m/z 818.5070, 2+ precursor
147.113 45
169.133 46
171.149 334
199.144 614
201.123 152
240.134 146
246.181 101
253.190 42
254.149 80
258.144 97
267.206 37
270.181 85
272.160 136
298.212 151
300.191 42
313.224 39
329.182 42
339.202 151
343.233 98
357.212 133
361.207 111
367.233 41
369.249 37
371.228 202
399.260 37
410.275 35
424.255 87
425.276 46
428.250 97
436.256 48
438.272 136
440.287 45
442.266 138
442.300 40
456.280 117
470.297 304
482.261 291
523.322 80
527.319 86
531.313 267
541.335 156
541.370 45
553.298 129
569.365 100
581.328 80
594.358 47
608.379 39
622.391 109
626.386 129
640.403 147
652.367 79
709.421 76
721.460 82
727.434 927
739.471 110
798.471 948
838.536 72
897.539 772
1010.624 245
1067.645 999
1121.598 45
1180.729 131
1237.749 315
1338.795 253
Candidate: VVVTGLGLVAPVGLDVK
Confidence: high
Alternatives: none in contention
Chemical formula: C76H134N18O21 | Calculated monoisotopic mass: 1634.9971 Da | Share of listed intensity explained: 80% | Protein match: 3-oxoacyl-[acyl-carrier-protein] synthase 2 (THSYN_16075, A0A2K8U9S1) | Position in protein: 6-22 | Observed mass: 1634.999 Da | Stretches of unproven order: P11-V12, G13-L14
Assigned peaks: 1067.645 -> y11, 798.471 -> y8, 727.434 -> y7, 897.539 -> y9, 199.144 -> b2, 171.149 -> a2, 1237.749 -> y13, 482.261 -> int. PVGLD, 531.313 -> y5, 1338.795 -> y14, 1010.624 -> y10, 371.228 -> int. VTGL, 201.123 -> int. VT, 298.212 -> b3, 240.134 -> int. VTG-H2O, 272.160 -> int. TGL, 438.272 -> b5-H2O, 357.212 -> int. VVTG, 1180.729 -> y12, 626.386 -> b7, 456.280 -> b5, 361.207 -> y3, 739.471 -> b8, 246.181 -> y2, 569.365 -> b6, 258.144 -> int. VTG, 270.181 -> int. GLV, 721.460 -> b8-H2O, 254.149 -> int. PVG, 581.328 -> int. PVGLDV, 709.421 -> y7-H2O, 838.536 -> b9, 147.113 -> y1, 541.370 -> a6, 329.182 -> int. TGLG, 300.191 -> int. VVT, 367.233 -> int. VAPV, 608.379 -> b7-H2O, 399.260 -> b4

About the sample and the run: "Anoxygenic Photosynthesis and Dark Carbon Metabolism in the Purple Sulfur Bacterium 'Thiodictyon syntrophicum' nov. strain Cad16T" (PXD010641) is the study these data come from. The sample under study is from Candidatus Thiodictyon syntrophicum str. Cad16. Recorded for this sample: strain: Cad16T; genome: GCA_002813775.1; material: cells from in situ dialysis bag culture; medium: autotrophic Pfennig's medium II; setting: Lake Cadagno chemocline, in situ. Protein cleavage by trypsin. Fragmentation was carried out by HCD, with Q Exactive as the instrument.